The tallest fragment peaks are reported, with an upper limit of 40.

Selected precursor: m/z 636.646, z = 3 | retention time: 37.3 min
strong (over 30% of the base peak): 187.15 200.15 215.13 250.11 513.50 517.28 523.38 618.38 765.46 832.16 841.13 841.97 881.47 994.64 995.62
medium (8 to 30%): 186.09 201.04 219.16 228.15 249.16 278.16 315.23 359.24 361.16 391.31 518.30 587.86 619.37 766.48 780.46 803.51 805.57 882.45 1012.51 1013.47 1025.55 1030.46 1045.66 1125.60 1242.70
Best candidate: NIATEHGGYSIFTGVGER [near certain]
Chemical formula: C83H126N24O28; Monoisotopic mass: 1906.9173 Da; Share of listed intensity explained: 50%; Bond coverage: 9 of 17; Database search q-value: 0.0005; Protein match: ATP synthase subunit beta (atpD, B8I579); Position in protein: 168-185; Order not fixed by the main ion series: N1-I2, T4-H6, Y9-S10, G14-V15, G16-R18
Fragment matches: a2 (200.15), b2 (228.15), y3 (361.16), y5 (517.28), y5 iso1 (518.30), y6 (618.38), y6 iso1 (619.37), y7 (765.46), y7 iso1 (766.48), b8 (780.46), y15^2 (805.57), y16^2 (841.13), b10-H2O (1012.51), b10-H2O iso1 (1013.47), b10 (1030.46), b11-H2O (1125.60), y12 (1242.70)

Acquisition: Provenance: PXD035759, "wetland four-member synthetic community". The sample: organism: Ruminiclostridium cellulolyticum + Desulfovibrio vulgaris + Methanospirillum hungatei + Methanosaeta concilii; strain: H10 + Hildenborough + JF-1 + GP6; material: cells (quad-culture cell pellet); medium: modified VM medium with 10 g/L cellulose. Protease for the digest: trypsin. Fragmentation was carried out by HCD, with LTQ Orbitrap Elite as the instrument. Low-resolution MS/MS; allow 0.5 m/z on fragment masses.